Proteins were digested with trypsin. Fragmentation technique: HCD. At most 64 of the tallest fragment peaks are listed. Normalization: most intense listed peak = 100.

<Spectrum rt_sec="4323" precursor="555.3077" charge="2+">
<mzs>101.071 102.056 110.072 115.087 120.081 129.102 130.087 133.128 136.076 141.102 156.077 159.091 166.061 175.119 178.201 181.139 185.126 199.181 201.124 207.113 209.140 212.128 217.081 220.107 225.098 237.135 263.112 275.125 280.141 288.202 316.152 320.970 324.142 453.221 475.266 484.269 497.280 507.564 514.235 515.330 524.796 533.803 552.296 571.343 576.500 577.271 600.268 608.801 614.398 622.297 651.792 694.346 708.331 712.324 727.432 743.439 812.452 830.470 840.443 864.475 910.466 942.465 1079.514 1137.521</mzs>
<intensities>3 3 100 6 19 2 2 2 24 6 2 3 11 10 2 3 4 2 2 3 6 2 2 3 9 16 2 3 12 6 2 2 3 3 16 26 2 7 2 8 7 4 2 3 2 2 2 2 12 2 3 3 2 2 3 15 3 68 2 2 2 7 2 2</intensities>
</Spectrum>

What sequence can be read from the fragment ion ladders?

Given a precursor m/z of 555.3077 and a charge of 2+, the neutral mass equals 1108.601 Da.

y ions in order from the C-terminus, measured from water plus a proton (19.018):
y1 175.119: +156.101 = R
y2 288.202: +113.083 = L/I
y4 515.330: +227.128 = a gap that fits A + R, or L/I + N, or Q + V (order open)
y5 614.398: +99.068 = V
y6 743.439: +129.041 = E
y7 830.470: +87.031 = S
Subtracting the last y ion from MH+: 279.14 = a stretch that the mass alone does not identify

b series, read from the N-terminus, starting from a proton (1.007):
b ion 280.141: +279.134 = a stretch that the mass alone does not identify
b ion 694.346: +414.205 = a stretch that the mass alone does not identify
Beyond the last b ion, up to the whole peptide (MH+, less water): 397.25 = a stretch that the mass alone does not identify

b 694.346 plus y 515.330 differs from the neutral mass plus two protons by 99.06 = V
b 694.346 plus y 288.202 differs from the neutral mass plus two protons by 128.07 = Q

Result: <gap 279.134>SEVVQLR, incomplete where a mass is shown. Each L may be isoleucine.

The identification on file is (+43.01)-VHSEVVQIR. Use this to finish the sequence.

(+43.01)-VH accounts for the 279.134 gap (calc. 279.133).
Its calculated mass is 1108.599 Da, and the precursor gives 1108.601.

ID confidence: firm
Assignments: 175.119: y1+, 288.202: y2+, 515.330: y4+, 614.398: y5+, 743.439: y6+, 830.470: y7+, 484.269: y8++, 280.141: b2+, 694.346: b6+, 475.266: y8-H2O++, 577.271: b5-H2O+, 115.087: a1+, 217.081: internal SE, 225.098: internal HS, 316.152: internal SEV, 101.071: Q immonium, 102.056: E immonium, 110.072: H immonium